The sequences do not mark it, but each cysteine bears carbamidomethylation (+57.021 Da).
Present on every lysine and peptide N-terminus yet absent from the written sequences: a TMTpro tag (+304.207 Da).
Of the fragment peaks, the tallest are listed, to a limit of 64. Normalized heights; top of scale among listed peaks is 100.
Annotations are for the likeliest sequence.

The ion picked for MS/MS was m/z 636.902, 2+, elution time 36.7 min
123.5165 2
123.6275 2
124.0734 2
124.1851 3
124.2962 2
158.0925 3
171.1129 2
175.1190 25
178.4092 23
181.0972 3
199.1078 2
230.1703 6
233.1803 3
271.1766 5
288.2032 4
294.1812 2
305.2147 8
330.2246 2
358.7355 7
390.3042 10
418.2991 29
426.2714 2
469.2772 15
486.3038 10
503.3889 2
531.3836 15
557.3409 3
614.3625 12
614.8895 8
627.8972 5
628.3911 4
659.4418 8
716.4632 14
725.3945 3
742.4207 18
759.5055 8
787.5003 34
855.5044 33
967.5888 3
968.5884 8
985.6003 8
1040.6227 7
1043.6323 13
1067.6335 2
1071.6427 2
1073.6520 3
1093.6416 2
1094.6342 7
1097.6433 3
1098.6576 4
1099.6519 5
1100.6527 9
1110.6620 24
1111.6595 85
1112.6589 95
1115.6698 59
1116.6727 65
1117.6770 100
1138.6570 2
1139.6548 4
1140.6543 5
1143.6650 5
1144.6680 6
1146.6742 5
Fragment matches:
175.1190	y(1)
288.2032	y(2)
486.3038	y(4)
557.3409	y(5)
614.3625	y(6)
742.4207	y(7)
855.5044	y(8)
418.2991	b(1)
531.3836	b(2)
659.4418	b(3)
716.4632	b(4)
787.5003	b(5)
985.6003	b(7)
158.0925	y(1)-NH3
271.1766	y(2)-NH3
469.2772	y(4)-NH3
725.3945	y(7)-NH3
967.5888	b(7)-H2O
390.3042	a(1)
503.3889	a(2)
759.5055	a(5)
627.8972	parent-H2O(2+)
628.3911	parent-NH3(2+)
305.2147	intact tag
Potential peptides:
  LIQGAPTIR (prob. 0.99)
Modifications: only the fixed ones | Formula: C51[13C]7H102N14[15N]2O15 | Monoisotopic mass: 1271.7886 Da | Precursor neutral mass: 1271.789 Da

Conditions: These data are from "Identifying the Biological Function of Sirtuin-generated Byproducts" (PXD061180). Taxon: Homo sapiens. The sample: strain: HCT116; material: cell lysate; extract: soluble fraction after 48-58 °C heat gradient; multiplexed treatments: water control, O-acetyl-ADP-ribose, ADP-ribose, nicotinamide, NAD, AMP (1 mM each). Enzymatic digestion was performed using trypsin. Note that the data were acquired on Orbitrap Fusion Lumos with HCD fragmentation.